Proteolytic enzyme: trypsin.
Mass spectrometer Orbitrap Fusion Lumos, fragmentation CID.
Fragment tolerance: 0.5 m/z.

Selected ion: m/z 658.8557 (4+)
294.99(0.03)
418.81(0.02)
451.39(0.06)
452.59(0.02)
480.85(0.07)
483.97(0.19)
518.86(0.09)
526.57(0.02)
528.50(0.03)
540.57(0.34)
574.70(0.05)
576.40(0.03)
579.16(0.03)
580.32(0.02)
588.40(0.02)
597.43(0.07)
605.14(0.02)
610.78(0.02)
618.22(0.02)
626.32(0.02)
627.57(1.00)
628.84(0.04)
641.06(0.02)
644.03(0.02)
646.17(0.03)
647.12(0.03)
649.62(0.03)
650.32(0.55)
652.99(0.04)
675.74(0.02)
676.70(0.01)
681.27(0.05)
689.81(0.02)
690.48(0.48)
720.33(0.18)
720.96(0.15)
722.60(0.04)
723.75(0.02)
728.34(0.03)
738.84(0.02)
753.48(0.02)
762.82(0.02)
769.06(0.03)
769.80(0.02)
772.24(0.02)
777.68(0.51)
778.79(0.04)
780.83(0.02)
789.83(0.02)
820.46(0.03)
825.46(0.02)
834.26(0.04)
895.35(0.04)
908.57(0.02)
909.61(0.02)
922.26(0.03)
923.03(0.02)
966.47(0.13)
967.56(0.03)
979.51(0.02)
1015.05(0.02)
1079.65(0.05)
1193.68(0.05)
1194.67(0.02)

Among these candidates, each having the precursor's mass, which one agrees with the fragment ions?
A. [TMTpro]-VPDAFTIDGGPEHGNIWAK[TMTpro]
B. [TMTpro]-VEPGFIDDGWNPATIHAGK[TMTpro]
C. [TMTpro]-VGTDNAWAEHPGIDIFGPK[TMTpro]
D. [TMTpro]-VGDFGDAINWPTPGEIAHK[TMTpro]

Select D ([TMTpro]-VGDFGDAINWPTPGEIAHK[TMTpro]). Matched b and y ions by option: 6 for A, 5 for B, 4 for C and 22 for D.

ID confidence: confident
Peak annotations: 627.57 y9++ | 777.68 y11++ | 690.48 b10++ | 540.57 b8++ | 483.97 b7++ | 720.33 y10++ | 966.47 b7 | 518.86 y11+++ | 597.43 b9++ | 451.39 y1 | 1079.65 b8 | 1193.68 b9 | 834.26 y12++ | 528.50 y7++ | 576.40 b3 | 967.56 b7 13C | 1194.67 b9 13C